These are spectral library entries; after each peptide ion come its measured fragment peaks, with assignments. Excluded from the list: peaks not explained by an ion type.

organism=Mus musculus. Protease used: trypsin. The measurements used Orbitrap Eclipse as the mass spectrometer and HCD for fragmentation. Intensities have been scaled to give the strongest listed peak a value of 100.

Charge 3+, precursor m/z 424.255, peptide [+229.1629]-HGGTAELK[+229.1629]
110.071 69 imm(H)
184.118 30 b1^2
212.629 20 b2^2
230.170 100 cleaved tag
241.139 18 b3^2
282.658 31 b4-H2O^2
339.234 10 a1
367.229 18 b1
376.275 75 y1
481.271 20 b3
489.359 36 y2
554.324 8 a4
564.308 9 b4-H2O
582.319 11 b4
618.401 7 y3
Estimated probability: 0.99

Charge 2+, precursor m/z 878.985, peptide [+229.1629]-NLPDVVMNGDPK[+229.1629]
213.087 13 int PD
230.170 100 cleaved tag
312.155 10 int PDV
316.218 18 a1
344.213 56 b1
376.275 26 y1
429.302 21 a2
457.296 18 b2
473.328 78 y2
669.376 28 b4
768.446 7 b5
Estimated probability: 0.99